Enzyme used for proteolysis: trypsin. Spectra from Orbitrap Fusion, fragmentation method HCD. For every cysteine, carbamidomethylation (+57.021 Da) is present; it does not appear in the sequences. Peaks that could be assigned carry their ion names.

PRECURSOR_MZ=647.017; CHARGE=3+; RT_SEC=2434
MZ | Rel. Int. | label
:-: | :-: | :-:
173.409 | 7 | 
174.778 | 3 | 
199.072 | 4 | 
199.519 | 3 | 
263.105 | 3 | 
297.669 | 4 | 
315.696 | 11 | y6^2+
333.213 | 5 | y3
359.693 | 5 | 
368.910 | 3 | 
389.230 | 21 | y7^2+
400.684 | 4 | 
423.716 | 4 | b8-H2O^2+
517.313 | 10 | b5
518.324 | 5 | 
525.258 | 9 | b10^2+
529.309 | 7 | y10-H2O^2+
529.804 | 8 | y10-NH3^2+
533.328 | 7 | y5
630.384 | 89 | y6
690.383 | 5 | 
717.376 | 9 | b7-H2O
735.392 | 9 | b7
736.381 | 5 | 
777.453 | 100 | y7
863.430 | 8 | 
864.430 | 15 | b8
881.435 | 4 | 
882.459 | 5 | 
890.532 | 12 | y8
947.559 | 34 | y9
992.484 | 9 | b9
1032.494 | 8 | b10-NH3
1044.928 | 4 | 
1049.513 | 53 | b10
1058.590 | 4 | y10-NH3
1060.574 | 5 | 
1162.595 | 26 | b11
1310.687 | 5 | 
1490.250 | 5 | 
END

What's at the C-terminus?
Lysine (K)

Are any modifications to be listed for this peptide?
Negative.

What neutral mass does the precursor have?
The expression (m/z − 1.00728) × 3 evaluates to 1938.029 Da.

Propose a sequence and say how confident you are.
KGLAFMSEQGIFPSLSVK
Confidence in the match: confident

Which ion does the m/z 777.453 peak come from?
The ion y7 accounts for m/z 777.453: the last 7 residues (FPSLSVK), charge 1+.

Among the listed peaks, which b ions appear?
b5, b7, b8, b9, b10 and b11.

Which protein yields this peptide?
High-affinity branched-chain amino acid transport ATP-binding protein LivF (livF4, A0A0D8FT04), residues 80 to 97.